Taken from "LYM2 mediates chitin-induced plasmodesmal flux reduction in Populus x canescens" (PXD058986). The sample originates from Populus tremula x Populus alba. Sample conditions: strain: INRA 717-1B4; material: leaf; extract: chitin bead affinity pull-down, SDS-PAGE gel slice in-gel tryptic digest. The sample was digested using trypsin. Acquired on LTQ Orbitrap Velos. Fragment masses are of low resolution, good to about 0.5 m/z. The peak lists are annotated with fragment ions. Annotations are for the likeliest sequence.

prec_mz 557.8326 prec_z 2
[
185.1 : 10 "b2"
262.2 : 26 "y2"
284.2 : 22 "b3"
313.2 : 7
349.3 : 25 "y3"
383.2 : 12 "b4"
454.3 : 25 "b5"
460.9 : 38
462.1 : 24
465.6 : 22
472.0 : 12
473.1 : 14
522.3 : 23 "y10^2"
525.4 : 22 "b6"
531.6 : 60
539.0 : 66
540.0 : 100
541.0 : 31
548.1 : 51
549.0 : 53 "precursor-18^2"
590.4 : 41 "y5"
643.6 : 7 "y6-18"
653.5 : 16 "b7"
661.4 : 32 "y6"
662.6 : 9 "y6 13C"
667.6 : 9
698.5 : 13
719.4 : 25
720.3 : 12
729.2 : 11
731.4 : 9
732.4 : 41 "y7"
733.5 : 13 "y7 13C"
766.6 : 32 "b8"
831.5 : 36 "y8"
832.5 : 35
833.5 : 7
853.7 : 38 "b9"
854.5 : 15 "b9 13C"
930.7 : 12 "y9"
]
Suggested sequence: ALVVAAQLSSR
Confidence: 99%
Modified residues: none
Explained intensity: 48%
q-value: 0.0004
Observed mass: 1113.651 Da